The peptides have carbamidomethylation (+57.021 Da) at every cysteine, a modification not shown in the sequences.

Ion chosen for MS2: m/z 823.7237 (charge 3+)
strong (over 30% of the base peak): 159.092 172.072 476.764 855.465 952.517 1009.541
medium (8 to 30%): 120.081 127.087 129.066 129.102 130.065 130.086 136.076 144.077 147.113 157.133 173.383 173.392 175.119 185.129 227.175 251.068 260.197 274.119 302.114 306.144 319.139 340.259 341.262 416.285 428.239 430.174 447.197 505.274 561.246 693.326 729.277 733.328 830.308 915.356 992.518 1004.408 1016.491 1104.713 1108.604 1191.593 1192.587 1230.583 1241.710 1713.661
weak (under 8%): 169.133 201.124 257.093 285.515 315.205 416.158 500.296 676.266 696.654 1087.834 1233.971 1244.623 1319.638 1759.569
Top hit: [+43.0058]-QFQNGNDVNDWVGPPNNNGVIK, probability 85%
Mods: carbamylation on the N-terminus; Monoisotopic mass: 2468.1469 Da; Mass error: +1.0 ppm; Matched intensity: 60%; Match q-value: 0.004; Precursor neutral mass: 2468.149 Da; Residues the ladder does not order: G5-W11, P15-N18, G19-V20
Ions assigned:
- 120.081: immonium F
- 129.102: y1-H2O
- 130.086: y1-NH3
- 144.077: a1
- 147.113: y1
- 159.092: immonium W
- 172.072: b1
- 260.197: y2
- 302.114: b2-NH3
- 319.139: b2
- 416.158: NDW internal
- 416.285: y4
- 428.239: y8++
- 430.174: b3-NH3
- 447.197: b3
- 476.764: y9++
- 505.274: y10++
- 561.246: b4
- 830.308: b7-NH3
- 855.465: y8
- 952.517: y9
- 992.518: y10-NH3
- 1009.541: y10
- 1108.604: y11

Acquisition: Label-free metaproteomics of stool microbes from healthy volunteers and ulcerative colitis patients, run in parallel with 16S rRNA sequencing, to find proteins differing between the groups. A subset of samples was also enriched with a biotinylated fluorophosphonate probe to profile active serine hydrolases. Conditions of this sample: organism: human gut microbiota; material: fecal microbes (stool). The peptides result from digestion with trypsin. The spectra come from Orbitrap Fusion, and fragmentation was by HCD.